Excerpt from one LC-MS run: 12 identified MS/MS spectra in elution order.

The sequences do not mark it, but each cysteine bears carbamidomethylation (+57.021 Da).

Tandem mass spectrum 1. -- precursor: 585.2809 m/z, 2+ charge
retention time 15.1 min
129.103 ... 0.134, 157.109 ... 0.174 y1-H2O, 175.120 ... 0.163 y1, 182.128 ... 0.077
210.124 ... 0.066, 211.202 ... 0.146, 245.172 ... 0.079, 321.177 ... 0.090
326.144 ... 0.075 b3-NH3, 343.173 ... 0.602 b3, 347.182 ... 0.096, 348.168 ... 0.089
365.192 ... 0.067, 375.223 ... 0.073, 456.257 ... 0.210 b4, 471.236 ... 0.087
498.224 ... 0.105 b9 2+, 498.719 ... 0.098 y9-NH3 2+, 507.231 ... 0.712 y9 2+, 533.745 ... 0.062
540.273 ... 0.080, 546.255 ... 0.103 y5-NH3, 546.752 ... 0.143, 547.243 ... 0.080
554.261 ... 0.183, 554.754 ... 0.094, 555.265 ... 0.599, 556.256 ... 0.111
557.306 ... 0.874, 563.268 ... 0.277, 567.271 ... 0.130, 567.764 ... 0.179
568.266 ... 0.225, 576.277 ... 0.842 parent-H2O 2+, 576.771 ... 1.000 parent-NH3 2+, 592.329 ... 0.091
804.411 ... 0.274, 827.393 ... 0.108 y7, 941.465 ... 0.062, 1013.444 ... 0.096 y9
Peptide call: RADLETESAR with a sodium ion in place of a proton (+21.982 Da); the site is not settled
Probability correct: 90%
Neutral mass: 1168.547 Da

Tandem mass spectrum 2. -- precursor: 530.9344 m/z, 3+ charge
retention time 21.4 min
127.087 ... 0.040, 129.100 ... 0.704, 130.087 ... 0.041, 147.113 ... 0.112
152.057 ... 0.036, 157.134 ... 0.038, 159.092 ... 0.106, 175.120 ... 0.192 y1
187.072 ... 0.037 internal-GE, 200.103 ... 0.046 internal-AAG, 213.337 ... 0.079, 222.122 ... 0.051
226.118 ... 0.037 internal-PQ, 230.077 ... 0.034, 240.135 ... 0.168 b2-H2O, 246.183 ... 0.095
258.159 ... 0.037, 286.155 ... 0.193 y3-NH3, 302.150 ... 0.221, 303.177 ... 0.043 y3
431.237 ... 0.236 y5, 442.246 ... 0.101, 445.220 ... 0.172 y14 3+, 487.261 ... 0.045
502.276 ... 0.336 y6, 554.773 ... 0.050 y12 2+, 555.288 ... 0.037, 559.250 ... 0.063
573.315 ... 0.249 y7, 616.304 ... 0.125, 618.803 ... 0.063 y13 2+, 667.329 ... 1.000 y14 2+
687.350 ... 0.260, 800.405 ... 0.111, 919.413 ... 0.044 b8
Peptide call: EKPQEGEVVAAGAGAR, carrying a sodium ion in place of a proton (+21.982 Da) at an undetermined site
Probability correct: 90%
Neutral mass: 1589.781 Da

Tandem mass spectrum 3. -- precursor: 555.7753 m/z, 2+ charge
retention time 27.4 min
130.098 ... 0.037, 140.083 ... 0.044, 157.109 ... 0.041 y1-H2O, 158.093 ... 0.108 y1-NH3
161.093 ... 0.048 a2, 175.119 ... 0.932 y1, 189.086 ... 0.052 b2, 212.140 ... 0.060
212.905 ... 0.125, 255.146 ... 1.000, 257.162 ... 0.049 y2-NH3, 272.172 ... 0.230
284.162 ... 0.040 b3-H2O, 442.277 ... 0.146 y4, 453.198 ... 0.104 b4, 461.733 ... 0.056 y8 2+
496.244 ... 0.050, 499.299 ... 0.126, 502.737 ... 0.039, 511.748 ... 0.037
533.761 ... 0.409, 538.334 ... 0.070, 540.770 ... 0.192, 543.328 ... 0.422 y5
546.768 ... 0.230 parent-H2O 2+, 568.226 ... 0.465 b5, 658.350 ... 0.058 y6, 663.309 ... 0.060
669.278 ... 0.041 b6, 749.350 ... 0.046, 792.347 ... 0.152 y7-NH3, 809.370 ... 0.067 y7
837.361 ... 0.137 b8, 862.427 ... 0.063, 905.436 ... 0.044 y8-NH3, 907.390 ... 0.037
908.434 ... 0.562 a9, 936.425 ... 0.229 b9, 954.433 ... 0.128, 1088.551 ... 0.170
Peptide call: STLEDTPAVR and a sodium ion in place of a proton (+21.982 Da), position not fixed by the fragments
Probability correct: 90%
Neutral mass: 1109.536 Da

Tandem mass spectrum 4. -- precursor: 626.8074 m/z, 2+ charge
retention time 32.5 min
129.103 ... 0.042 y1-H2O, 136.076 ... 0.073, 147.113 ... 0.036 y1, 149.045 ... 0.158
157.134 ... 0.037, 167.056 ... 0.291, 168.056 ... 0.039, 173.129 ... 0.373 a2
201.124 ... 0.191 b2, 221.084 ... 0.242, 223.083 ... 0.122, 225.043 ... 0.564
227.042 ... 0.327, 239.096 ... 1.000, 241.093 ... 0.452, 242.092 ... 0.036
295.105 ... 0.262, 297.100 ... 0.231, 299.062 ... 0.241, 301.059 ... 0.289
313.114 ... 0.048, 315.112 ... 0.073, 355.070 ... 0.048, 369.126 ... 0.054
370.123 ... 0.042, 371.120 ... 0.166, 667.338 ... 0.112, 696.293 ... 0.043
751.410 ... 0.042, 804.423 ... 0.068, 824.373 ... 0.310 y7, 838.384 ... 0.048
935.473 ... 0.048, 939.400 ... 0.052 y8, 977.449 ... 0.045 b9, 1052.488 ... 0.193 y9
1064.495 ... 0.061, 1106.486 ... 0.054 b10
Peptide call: TVIDPDSNIEK with a sodium ion in place of a proton (+21.982 Da); the site is not settled
Probability correct: 90%
Neutral mass: 1251.600 Da

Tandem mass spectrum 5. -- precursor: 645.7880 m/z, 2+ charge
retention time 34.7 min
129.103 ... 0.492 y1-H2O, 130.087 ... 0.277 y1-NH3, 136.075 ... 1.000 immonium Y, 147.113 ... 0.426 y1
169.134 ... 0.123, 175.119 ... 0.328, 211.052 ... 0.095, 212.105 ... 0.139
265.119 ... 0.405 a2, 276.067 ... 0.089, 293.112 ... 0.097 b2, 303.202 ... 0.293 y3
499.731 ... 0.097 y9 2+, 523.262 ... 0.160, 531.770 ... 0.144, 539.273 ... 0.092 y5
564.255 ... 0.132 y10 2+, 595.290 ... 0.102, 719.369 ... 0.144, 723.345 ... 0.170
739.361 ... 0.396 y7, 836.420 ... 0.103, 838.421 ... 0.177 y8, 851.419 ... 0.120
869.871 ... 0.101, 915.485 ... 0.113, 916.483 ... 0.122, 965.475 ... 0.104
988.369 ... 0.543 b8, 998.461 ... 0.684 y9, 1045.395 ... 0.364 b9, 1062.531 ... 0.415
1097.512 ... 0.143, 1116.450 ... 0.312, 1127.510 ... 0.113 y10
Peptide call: YECVAEVDGVK plus a sodium ion in place of a proton (+21.982 Da), site not determined
Probability correct: 90%
Neutral mass: 1289.561 Da

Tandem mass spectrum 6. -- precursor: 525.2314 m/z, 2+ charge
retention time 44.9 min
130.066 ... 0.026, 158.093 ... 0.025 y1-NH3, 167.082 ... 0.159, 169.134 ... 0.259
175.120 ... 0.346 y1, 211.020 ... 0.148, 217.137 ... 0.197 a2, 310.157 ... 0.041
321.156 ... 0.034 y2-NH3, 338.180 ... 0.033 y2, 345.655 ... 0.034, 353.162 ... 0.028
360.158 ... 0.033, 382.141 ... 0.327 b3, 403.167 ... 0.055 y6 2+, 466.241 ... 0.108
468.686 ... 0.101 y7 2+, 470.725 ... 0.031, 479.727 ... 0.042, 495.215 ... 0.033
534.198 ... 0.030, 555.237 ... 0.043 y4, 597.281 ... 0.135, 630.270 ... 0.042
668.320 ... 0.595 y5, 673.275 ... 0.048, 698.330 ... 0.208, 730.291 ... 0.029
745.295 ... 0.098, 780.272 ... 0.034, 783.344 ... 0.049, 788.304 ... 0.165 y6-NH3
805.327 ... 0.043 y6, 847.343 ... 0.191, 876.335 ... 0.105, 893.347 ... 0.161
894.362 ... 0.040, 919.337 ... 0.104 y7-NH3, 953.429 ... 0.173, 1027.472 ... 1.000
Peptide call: LMDLGCYR, carrying a sodium ion in place of a proton (+21.982 Da) at an undetermined site
Probability correct: 90%
Neutral mass: 1048.448 Da

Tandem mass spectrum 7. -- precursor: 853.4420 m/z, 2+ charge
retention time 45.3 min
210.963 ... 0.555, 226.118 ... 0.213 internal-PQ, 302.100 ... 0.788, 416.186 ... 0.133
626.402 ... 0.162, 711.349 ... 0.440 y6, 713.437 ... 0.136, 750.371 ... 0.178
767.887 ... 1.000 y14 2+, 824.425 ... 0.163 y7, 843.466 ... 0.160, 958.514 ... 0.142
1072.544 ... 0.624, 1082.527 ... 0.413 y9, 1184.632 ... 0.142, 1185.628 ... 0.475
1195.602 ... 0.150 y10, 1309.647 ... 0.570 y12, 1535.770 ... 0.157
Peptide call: GIPQGGLEELGEVHNR at M+1
Probability correct: 90%
PTMs: none
Matched intensity: 45%
Neutral mass: 1704.869 Da (M+1 peak)

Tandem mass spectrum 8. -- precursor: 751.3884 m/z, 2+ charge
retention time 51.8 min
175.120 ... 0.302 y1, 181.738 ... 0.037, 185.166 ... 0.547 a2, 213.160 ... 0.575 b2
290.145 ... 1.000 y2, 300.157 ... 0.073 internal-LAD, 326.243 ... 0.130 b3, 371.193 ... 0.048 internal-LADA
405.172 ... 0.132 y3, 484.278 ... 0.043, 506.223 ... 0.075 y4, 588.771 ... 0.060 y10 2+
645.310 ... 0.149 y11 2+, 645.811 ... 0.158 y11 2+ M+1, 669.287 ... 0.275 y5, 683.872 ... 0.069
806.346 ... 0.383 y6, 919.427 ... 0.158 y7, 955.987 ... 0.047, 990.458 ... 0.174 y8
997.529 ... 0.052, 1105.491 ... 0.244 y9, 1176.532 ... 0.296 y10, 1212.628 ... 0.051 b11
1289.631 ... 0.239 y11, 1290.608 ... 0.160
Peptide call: LVLADALHYTN[Deamidated]DR
Probability correct: 99%
PTMs: deamidation on N11
Error: +3.3 ppm
Matched intensity: 93%
Neutral mass: 1500.762 Da

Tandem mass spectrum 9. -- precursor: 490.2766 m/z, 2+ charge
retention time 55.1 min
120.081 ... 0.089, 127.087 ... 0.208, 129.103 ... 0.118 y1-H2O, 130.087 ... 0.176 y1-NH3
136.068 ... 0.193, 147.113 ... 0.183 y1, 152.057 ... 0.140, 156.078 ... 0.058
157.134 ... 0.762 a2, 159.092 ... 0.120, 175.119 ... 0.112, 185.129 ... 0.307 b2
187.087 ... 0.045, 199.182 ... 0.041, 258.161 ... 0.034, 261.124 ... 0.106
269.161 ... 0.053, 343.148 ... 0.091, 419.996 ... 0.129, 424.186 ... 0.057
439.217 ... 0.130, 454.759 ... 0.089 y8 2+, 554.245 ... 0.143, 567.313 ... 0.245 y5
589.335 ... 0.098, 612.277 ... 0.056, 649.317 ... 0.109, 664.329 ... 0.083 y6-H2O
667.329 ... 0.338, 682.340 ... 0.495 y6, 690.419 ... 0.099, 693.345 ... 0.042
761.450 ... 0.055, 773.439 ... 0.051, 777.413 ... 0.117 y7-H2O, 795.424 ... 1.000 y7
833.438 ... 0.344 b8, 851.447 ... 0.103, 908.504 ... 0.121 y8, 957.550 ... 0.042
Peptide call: ALIDVLADK + a sodium ion in place of a proton (+21.982 Da) (site open)
Probability correct: 90%
Neutral mass: 978.539 Da

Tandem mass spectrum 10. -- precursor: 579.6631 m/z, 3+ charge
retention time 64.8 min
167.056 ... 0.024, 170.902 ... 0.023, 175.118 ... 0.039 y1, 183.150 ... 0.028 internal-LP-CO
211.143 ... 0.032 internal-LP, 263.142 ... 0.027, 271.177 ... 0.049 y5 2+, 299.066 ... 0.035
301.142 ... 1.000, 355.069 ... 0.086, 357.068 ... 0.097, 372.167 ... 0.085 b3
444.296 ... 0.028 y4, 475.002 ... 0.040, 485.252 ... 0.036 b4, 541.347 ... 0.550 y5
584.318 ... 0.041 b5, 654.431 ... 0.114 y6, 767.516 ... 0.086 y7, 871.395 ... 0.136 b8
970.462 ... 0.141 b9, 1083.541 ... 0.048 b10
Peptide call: YHALVGN[Deamidated]DVILPLVGR
Probability correct: 95%
PTMs: deamidation on N7
Error: +3.1 ppm
Matched intensity: 51%
Neutral mass: 1735.967 Da

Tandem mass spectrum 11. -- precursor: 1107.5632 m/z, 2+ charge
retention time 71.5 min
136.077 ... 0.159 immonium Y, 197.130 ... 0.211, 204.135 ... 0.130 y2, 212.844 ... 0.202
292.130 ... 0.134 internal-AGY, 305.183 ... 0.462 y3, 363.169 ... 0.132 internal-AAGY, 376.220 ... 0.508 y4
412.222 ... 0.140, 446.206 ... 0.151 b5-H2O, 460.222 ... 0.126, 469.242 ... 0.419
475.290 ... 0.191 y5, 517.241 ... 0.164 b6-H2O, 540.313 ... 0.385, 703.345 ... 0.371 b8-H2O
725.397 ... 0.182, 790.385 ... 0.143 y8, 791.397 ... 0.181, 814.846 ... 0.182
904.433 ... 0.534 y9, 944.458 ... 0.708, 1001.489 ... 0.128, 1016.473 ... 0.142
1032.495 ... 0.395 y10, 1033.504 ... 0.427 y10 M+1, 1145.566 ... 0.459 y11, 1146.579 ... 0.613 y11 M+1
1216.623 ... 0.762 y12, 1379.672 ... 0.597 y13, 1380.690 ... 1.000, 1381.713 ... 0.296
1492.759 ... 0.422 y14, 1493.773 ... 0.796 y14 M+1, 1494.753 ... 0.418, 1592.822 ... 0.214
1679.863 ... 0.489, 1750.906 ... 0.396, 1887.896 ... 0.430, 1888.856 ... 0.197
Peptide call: TAAGYASVLYAIQNGEEVATGK at M+1
Probability correct: 99%
PTMs: none
Matched intensity: 54%
Neutral mass: 2213.112 Da (M+1 peak)

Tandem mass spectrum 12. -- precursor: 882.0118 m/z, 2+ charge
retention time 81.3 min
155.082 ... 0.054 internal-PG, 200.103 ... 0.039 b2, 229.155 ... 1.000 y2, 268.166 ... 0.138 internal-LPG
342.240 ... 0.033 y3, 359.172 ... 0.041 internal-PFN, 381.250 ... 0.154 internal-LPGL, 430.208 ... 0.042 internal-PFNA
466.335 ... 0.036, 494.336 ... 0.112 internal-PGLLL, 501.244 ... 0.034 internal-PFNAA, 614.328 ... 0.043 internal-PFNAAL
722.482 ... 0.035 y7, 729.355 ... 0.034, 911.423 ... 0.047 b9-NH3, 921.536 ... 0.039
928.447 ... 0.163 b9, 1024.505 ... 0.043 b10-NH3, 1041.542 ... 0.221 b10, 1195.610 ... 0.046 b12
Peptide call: AQLDPFNAALPGLLLPL
Probability correct: 90%
PTMs: none
Error: +3.5 ppm
Matched intensity: 95%
Neutral mass: 1762.009 Da

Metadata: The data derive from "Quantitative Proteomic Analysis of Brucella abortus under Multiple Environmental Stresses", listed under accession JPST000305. The sample was obtained from Brucella abortus. Sample conditions: strain: 104-M; material: cells. Peptides were produced with trypsin as the protease. Acquisition was done on Q Exactive.